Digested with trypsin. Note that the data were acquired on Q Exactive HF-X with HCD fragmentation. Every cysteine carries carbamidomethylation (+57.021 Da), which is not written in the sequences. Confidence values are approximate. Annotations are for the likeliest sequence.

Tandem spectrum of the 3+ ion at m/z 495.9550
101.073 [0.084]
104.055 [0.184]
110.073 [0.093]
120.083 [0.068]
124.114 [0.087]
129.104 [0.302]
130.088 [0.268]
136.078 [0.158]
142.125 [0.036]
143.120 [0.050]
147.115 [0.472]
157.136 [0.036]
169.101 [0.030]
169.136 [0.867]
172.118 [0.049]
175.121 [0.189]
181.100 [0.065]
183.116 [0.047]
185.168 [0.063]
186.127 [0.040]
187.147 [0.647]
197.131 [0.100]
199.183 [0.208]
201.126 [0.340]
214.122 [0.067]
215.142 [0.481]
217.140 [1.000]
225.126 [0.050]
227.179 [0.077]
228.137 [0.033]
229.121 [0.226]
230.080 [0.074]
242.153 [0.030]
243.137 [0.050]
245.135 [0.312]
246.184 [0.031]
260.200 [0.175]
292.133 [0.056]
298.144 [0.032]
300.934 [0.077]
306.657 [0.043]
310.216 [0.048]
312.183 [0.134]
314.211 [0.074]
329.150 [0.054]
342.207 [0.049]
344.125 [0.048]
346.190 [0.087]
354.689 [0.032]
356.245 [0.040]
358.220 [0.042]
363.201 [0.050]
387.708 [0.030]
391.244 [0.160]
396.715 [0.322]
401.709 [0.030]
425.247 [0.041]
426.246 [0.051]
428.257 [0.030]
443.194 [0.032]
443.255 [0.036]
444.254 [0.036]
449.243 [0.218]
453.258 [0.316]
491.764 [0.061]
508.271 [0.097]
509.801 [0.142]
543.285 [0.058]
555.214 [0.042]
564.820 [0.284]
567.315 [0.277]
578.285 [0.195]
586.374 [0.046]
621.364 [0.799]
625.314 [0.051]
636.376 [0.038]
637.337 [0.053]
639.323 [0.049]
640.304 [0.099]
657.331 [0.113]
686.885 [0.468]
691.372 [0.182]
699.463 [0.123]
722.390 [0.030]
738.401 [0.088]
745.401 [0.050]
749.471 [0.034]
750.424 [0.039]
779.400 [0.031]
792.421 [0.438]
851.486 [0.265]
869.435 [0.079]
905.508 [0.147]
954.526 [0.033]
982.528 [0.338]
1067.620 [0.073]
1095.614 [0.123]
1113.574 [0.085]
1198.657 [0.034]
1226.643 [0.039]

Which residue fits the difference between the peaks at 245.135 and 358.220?
The interval measures 113.085 and matches leucine or isoleucine (L/I), residue mass 113.084.

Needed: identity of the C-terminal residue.
K = lysine.

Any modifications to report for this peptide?
Modifications to report: none.

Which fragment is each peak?
y1 +K 147.115
y2 +L 260.200
y3 +M 391.244
y7 745.401
y10 2+ +INR 564.820
y11 2+ +L 621.364
y12 2+ +M 686.885
b2 +IM 245.135
b3 +L 358.220
b10 1095.614
y1-H2O 129.104
y1-NH3 130.088
a2 217.140
a10 1067.620
imm(M) 104.055

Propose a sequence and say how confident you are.
IMLINRPAADMLK (confidence 99%)

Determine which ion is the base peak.
The peak at m/z 217.140 is assigned to a2, which represents the first 2 residues (IM), charge 1+, minus CO.

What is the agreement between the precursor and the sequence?
The m/z calculates to 495.9475, so the error is +15.1 ppm.